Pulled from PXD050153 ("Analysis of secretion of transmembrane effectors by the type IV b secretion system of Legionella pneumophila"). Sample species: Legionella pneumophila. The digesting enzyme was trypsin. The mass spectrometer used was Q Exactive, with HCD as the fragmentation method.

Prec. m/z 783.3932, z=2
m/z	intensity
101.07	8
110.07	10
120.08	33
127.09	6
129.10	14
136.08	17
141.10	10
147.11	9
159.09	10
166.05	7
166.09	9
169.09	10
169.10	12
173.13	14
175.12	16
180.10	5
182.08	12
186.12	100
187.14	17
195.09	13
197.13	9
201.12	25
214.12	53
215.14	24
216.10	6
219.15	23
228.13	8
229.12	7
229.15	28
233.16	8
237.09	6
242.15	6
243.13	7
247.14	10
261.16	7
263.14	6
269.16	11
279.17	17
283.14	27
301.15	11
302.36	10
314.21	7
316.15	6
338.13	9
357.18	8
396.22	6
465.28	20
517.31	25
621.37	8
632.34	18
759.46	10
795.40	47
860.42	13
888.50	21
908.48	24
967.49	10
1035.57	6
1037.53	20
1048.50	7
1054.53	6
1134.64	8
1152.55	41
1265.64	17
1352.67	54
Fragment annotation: {"186.12": "a2", "1352.67": "y12", "214.12": "b2", "795.40": "y7", "1152.55": "y10", "283.14": "b3-H2O", "517.31": "y5", "201.12": "internal-SL", "215.14": "internal-EI-CO", "908.48": "y8", "1037.53": "y9", "632.34": "y6", "136.08": "immonium Y", "1265.64": "y11", "175.12": "y1", "173.13": "internal-SL-CO", "301.15": "b3", "229.12": "internal-LD", "243.13": "internal-EI", "316.15": "internal-SLD", "396.22": "b4-H2O"}
Best match: NVSLDEIYDATAVR [99%]
Modified residues: none; Precursor error: -0.9 ppm; Share of listed intensity explained: 54%; Bond coverage: 9 of 13; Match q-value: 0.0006; Neutral mass: 1564.772 Da; Stretches of unproven order: N1-V2, A10-V13